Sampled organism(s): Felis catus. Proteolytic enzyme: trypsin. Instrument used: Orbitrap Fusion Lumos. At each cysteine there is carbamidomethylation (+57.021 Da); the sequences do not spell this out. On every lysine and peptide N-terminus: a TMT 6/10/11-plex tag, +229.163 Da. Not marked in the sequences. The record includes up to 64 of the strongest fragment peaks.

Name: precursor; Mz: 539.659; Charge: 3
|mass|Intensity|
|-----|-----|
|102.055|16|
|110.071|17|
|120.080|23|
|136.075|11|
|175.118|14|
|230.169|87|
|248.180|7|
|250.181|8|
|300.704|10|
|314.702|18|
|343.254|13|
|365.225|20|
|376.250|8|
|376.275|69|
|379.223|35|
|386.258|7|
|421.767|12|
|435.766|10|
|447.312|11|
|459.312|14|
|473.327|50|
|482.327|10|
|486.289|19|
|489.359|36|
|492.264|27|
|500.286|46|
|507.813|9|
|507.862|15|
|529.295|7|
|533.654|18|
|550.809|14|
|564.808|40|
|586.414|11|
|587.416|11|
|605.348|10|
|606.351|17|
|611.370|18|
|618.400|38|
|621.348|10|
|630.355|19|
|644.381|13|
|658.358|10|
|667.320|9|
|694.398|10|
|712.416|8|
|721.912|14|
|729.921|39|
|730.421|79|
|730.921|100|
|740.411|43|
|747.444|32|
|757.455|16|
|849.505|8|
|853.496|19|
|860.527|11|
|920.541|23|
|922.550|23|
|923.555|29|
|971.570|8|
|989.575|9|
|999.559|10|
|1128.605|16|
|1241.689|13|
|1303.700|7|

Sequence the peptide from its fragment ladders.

With a charge of 3+, the precursor at m/z 539.659 amounts to 1615.955 Da as a neutral molecule.

The y ions, taken from the C-terminus, build up from water plus a proton (19.018):
y1 376.275: +357.257 = K(+229.16)
y2 489.359: +113.084 = L/I
y3 618.400: +129.041 = E
y4 747.444: +129.044 = E
y5 860.527: +113.083 = L/I
y6 989.575: +129.048 = E
Last y -> MH+ (whole peptide): 627.39 = an unresolved gap

With a proton (1.007) as the starting point, the b ladder from the N-terminus reads:
b1 343.254: +342.247 = L/I with the terminal +229.16
b? 999.559: +656.305 = an unresolved gap
b? 1128.605: +129.046 = E
b? 1241.689: +113.084 = L/I
How far from the last b ion to MH+ minus water? 357.26 = K(+229.16)

The complement of y 989.575 lies 285.14 from b 343.254: perhaps E + R, or V + W (order unknown)

That gives L[285.14]ELEELK; these steps do not settle the rest. Read L as L or I.

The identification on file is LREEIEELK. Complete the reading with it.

Gap 285.14 -> RE (285.144)
The whole peptide comes to 1615.955 Da, against 1615.955 measured.

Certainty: near certain, 99%
Peak identities: 102.055 -> imm(E) | 230.169 -> whole tag | 250.181 -> b2 2+ | 314.702 -> b3 2+ | 343.254 -> b1 | 376.275 -> y1 | 379.223 -> b4 2+ | 421.767 -> y5-H2O 2+ | 435.766 -> b5 2+ | 482.327 -> b2-NH3 | 489.359 -> y2 | 500.286 -> b6 2+ | 533.654 -> parent-H2O 3+ | 550.809 -> y7-H2O 2+ | 564.808 -> b7 2+ | 611.370 -> b3-NH3 | 618.400 -> y3 | 621.348 -> b8 2+ | 730.421 -> y4-NH3 | 740.411 -> b4-NH3 | 747.444 -> y4 | 853.496 -> b5-NH3 | 860.527 -> y5 | 971.570 -> a6 | 989.575 -> y6 | 999.559 -> b6 | 1128.605 -> b7 | 1241.689 -> b8